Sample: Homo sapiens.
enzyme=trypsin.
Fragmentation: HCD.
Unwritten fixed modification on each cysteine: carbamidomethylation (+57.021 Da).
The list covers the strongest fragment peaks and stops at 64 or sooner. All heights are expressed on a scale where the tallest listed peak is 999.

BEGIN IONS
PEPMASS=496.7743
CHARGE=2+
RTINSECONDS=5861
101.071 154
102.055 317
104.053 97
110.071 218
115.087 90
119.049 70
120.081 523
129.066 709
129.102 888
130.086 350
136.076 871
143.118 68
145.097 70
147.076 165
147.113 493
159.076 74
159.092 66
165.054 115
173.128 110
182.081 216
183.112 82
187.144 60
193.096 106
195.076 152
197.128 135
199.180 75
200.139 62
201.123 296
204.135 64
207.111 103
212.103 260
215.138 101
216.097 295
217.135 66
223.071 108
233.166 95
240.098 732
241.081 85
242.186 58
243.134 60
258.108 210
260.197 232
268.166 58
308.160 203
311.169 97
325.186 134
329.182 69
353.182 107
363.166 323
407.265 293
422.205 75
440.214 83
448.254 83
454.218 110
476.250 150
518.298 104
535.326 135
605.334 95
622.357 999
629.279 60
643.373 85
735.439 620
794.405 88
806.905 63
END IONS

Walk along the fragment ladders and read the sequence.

At charge 2+, a precursor m/z of 496.7743 gives a neutral mass of 991.534 Da.

y ions read from the C-terminal end; the starting point is water plus a proton (19.018):
y1 147.113: +128.095 = K
y2 260.197: +113.084 = L/I
y3 407.265: +147.068 = F
y4 535.326: +128.061 = Q
y5 622.357: +87.031 = S
y6 735.439: +113.082 = L/I
How far from the last y ion to MH+? 257.10 = possibly A + W, or C(+57.02) + P, or E + Q

Result: {257.10}LSQFLK, incomplete where a mass is shown. Read L as L or I.

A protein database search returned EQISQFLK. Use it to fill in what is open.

EQ accounts for the 257.10 gap (calc. 257.101).
Peptide mass: 991.534 Da (calculated).

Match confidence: very strong, 99%
Fragment annotation: 101.071 = immonium Q, 102.055 = a1, 120.081 = immonium F, 129.102 = y1-H2O, 130.086 = y1-NH3, 147.113 = y1, 173.128 = IS-CO internal, 183.112 = IS-H2O internal, 201.123 = IS internal, 216.097 = SQ internal, 240.098 = b2-H2O, 241.081 = b2-NH3, 242.186 = y2-H2O, 258.108 = b2, 260.197 = y2, 268.166 = y4++, 311.169 = QIS-H2O internal, 329.182 = QIS internal, 353.182 = b3-H2O, 363.166 = SQF internal, 407.265 = y3, 440.214 = b4-H2O, 476.250 = ISQF internal, 518.298 = y4-NH3, 535.326 = y4, 605.334 = y5-NH3, 622.357 = y5, 735.439 = y6